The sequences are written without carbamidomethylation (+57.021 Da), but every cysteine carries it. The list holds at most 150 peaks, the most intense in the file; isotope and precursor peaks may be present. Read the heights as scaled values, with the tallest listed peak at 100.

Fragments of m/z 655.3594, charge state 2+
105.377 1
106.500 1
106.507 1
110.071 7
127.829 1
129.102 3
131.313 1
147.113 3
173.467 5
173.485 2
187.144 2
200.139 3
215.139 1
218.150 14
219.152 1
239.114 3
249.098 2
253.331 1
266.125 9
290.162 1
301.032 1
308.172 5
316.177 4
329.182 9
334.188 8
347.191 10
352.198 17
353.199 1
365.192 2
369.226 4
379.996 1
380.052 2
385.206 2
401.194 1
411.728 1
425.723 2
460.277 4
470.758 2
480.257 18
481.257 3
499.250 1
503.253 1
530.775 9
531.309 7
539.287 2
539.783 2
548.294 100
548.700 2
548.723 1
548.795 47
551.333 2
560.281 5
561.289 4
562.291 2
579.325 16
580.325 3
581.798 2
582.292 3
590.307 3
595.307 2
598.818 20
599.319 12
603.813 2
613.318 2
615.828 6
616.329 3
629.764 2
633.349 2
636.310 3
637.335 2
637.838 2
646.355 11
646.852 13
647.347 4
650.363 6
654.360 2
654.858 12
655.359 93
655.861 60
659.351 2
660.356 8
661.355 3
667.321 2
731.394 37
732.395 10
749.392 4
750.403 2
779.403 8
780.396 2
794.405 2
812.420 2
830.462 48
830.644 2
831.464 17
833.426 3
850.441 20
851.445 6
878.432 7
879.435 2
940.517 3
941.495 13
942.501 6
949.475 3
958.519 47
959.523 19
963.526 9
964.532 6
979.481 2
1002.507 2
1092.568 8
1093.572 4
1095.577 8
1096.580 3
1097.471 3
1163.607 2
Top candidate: LTHQVAEAIEAK [99%]
Modifications: none | Precursor error: +0.4 ppm | Backbone bonds with an ion: 11 of 11 | Protein: ATP-dependent 6-phosphofructokinase (pfk1, B6JW37) | Position in protein: 534-545 | Species: Schizosaccharomyces japonicus | Measured neutral mass: 1308.704 Da | Order not shown by the fragments: none
Assigned peaks: 110.071 is immonium H | 129.102 is y1-H2O | 147.113 is y1 | 187.144 is a2 | 200.139 is y2-H2O | 215.139 is b2 | 218.150 is y2 | 219.152 is y2 iso1 | 239.114 is internal-TH | 266.125 is internal-HQ | 329.182 is y3-H2O | 334.188 is b3-H2O | 347.191 is y3 | 352.198 is b3 | 353.199 is b3 iso1 | 365.192 is internal-HQV | 385.206 is internal-AEAI | 425.723 is b8^2 | 460.277 is y4 | 470.758 is y9-H2O^2 | 480.257 is b4 | 481.257 is b4 iso1 | 531.309 is y5 | 539.287 is y10-H2O^2 | 539.783 is y10-NH3^2 | 548.294 is y10^2 | 548.795 is y10^2 iso1 | 551.333 is a5 | 579.325 is b5 | 580.325 is b5 iso1 | 590.307 is y11-NH3^2 | 598.818 is y11^2 | 599.319 is y11^2 iso1 | 646.355 is precursor-H2O^2 | 646.852 is precursor-NH3^2 | 647.347 is precursor-NH3^2 iso1 | 650.363 is b6 | 655.359 is precursor^2 | 655.861 is precursor^2 iso1 | 660.356 is y6 | 661.355 is y6 iso1 | 731.394 is y7 | 732.395 is y7 iso1 | 779.403 is b7 | 830.462 is y8 | 831.464 is y8 iso1 | 850.441 is b8 | 851.445 is b8 iso1 | 940.517 is y9-H2O | 941.495 is y9-NH3 | 942.501 is y9-NH3 iso1 | 958.519 is y9 | 959.523 is y9 iso1 | 963.526 is b9 | 964.532 is b9 iso1 | 1092.568 is b10 | 1093.572 is b10 iso1 | 1095.577 is y10 | 1096.580 is y10 iso1 | 1163.607 is b11

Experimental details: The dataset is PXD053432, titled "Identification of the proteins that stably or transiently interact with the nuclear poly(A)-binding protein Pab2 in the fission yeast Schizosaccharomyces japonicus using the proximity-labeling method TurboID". The analysed material came from Schizosaccharomyces japonicus. The study asks which proteins stably or transiently associate with the nuclear poly(A)-binding protein Pab2 in fission yeast Schizosaccharomyces japonicus, as part of work on Pab2's role in centromeric heterochromatin. Biotinylated proteins from a strain expressing Pab2-TurboID were compared with those from the untagged parental strain. Sample details: material: vegetative cells; genotype: Pab2-TurboID fusion; treatment: bait: Pab2-TurboID proximity labeling; extract: streptavidin enrichment of biotinylated proteins. The peptides result from digestion with trypsin. Instrument used: Orbitrap Fusion. Fragmentation used: HCD.